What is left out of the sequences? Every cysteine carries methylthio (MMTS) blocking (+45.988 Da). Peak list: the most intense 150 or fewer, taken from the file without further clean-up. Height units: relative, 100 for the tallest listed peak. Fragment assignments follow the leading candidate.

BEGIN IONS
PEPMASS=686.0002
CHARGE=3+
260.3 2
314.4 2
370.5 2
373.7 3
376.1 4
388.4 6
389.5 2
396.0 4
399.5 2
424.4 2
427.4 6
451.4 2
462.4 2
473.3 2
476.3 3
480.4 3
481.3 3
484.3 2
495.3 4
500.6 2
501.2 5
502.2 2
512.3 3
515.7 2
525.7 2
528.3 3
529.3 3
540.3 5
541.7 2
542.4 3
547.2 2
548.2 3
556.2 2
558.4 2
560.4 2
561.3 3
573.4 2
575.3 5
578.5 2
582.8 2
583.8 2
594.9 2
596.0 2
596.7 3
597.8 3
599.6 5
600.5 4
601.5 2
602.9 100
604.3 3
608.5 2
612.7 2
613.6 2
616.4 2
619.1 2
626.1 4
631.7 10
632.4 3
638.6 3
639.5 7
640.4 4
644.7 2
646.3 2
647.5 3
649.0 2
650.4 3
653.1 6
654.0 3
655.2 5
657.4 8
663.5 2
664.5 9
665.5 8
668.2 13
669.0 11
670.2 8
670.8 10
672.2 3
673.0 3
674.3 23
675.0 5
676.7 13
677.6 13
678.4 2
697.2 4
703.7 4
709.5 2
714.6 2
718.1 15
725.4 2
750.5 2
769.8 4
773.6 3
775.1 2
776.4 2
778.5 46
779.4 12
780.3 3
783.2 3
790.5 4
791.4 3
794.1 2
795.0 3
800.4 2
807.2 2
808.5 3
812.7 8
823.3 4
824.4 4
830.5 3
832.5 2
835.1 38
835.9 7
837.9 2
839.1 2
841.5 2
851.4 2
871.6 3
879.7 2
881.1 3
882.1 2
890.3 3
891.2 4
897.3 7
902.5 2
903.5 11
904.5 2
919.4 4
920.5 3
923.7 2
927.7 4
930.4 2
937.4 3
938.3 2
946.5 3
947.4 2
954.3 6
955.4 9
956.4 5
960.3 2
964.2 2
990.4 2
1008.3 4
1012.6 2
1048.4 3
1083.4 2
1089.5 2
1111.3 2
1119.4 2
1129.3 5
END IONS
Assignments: b3 (388.4); b3 13C (389.5); y16 3+ (602.9); b5 (664.5); y14 2+ (778.5); y7 (790.5); y15 2+ (835.1); y16 2+ (903.5); b17 2+ (955.4)
Peptide candidates:
#1 YSHIYDSAAEESKVTVEK, probability 99%
Monoisotopic mass: 2054.9797 Da
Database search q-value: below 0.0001
Protein match: ATP synthase subunit d, mitochondrial (BEMITA_LOCUS1298, A0A9N9ZY25)
Protein positions: 85-102
Taxon: Bemisia tabaci
Observed mass: 2054.979 Da
Order not shown by the fragments: Y1-S2, D6-E11, S12-E17

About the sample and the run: Origin (species): Bemisia tabaci. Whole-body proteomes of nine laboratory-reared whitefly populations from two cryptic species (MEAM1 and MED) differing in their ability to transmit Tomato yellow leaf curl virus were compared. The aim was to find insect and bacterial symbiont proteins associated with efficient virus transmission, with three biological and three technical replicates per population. Conditions of this sample: material: whole adult insects; medium: cotton seedlings. Enzyme used for proteolysis: trypsin. Instrument of acquisition: LTQ Orbitrap Velos. MS2 resolution: low (0.5 m/z tolerance).